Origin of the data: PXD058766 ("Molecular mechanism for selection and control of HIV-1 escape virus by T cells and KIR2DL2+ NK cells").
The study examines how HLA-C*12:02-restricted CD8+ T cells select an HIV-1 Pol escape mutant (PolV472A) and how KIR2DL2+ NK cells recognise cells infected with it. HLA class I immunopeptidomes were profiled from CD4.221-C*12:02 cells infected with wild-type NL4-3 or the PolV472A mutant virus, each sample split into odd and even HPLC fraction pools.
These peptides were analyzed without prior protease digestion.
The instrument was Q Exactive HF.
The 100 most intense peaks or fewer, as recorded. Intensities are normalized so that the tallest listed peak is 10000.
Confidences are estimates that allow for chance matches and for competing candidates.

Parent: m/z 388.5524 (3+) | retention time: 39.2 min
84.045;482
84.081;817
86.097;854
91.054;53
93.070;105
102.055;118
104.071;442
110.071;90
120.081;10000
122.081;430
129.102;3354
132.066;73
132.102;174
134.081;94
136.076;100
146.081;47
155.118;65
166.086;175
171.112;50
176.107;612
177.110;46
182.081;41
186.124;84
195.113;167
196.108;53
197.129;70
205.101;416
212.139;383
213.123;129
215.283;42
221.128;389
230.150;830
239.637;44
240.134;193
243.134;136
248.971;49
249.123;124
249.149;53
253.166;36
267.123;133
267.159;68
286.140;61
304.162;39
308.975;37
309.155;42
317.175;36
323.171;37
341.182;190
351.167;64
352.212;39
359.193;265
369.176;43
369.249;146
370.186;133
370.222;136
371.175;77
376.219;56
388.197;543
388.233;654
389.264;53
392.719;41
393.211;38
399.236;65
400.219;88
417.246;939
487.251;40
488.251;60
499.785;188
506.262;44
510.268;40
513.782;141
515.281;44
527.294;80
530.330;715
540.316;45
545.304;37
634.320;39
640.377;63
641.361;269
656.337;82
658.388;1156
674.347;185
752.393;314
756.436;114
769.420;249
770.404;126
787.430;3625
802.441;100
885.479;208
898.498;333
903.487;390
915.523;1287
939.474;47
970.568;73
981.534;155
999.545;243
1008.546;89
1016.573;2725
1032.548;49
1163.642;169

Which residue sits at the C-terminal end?
Leucine or isoleucine (L/I)

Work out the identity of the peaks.
  132.102 y1
  417.246 y3
  530.330 y4
  658.388 y5
  787.430 y6
  915.523 y7
  1016.573 y8
  249.123 b2
  506.262 b4
  634.320 b5
  1032.548 b8
  243.134 y2-H2O
  399.236 y3-H2O
  400.219 y3-NH3
  640.377 y5-H2O
  641.361 y5-NH3
  769.420 y6-H2O
  770.404 y6-NH3
  898.498 y7-NH3
  999.545 y8-NH3
  499.785 y8-H2O++
  488.251 b4-H2O
  221.128 a2
  1163.642 precursor
  212.139 internal TK-H2O
  230.150 internal TK
  341.182 internal TKE-H2O
  359.193 internal TKE
  487.251 internal TKEQ
  527.294 internal EQIR
  84.045 Imm-E-H2O
  84.081 Imm-K-NH3
  86.097 Imm-L/I
  102.055 Imm-E
  120.081 Imm-F

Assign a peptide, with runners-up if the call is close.
FTKEQIREL (prob. 0.90); or FTKEQLREL (prob. 0.05)
I/L variants: identical fragment masses.